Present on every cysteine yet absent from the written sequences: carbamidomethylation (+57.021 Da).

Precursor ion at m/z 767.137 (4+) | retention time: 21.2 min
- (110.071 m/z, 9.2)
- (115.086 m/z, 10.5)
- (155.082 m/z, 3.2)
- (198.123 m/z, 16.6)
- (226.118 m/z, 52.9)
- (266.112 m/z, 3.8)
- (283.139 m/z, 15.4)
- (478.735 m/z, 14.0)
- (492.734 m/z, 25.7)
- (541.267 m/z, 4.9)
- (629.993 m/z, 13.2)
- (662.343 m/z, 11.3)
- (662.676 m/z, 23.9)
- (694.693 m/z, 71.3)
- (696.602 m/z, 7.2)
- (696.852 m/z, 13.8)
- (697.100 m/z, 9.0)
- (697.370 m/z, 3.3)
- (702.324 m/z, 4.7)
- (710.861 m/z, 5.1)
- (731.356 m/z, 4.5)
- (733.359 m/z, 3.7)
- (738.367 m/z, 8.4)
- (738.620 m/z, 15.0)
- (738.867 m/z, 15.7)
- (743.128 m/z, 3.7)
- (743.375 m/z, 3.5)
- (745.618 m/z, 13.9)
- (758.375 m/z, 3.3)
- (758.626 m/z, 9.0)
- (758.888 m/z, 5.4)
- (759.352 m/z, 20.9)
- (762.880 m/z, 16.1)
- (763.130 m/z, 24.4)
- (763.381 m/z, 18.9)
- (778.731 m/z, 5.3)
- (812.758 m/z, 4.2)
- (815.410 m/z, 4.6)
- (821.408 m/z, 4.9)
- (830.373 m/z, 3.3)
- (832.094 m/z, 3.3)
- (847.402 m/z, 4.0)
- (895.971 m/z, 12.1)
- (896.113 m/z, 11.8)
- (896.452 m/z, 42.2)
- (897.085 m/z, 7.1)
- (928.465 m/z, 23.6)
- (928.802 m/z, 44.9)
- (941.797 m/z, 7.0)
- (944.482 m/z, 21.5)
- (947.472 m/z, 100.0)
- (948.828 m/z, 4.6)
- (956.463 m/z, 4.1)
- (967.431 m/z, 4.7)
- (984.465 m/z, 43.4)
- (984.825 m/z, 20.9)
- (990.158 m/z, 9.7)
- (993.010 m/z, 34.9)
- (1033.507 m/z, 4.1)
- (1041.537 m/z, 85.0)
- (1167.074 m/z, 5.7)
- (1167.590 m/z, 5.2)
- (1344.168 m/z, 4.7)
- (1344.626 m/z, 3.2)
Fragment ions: 110.071 [imm(H)], 155.082 [int(GP)], 198.123 [a2], 226.118 [b2], 266.112 [b3-NH3], 283.139 [b3], 478.735 [y9-NH3²⁺], 492.734 [b10²⁺], 629.993 [y18³⁺], 662.343 [y19³⁺], 662.676 [y19³⁺ 13C], 694.693 [y20³⁺], 696.602 [y27⁴⁺], 696.852 [y27⁴⁺ 13C], 697.100 [y27⁴⁺ 13C2], 710.861 [y28⁴⁺], 731.356 [y7-NH3], 733.359 [b7], 762.880 [parent-NH3⁴⁺], 763.130 [parent-NH3⁴⁺ 13C], 763.381 [parent-NH3⁴⁺ 13C2], 830.373 [b9-NH3], 847.402 [b9], 896.113 [y26³⁺], 928.465 [y27³⁺], 928.802 [y27³⁺ 13C], 944.482 [y18²⁺], 947.472 [y28³⁺], 956.463 [y9-NH3], 967.431 [b10-NH3], 984.465 [b10], 990.158 [y29³⁺], 993.010 [y19²⁺], 1041.537 [y20²⁺], 1167.074 [y23²⁺]
Possible peptides: {"PQGPPQQGGHPPPPQGRPQGPPQQGGHPRP": "highly likely, 90%"}
Mods: none
Formula: C133H201N47O38
Protein: Salivary acidic proline-rich phosphoprotein 1/2 (PRH1, P02810)
Residues: 91-120
Organism: Homo sapiens
Observed mass: 3064.519 Da

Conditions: Organism(s): Homo sapiens. Fragmentation: HCD.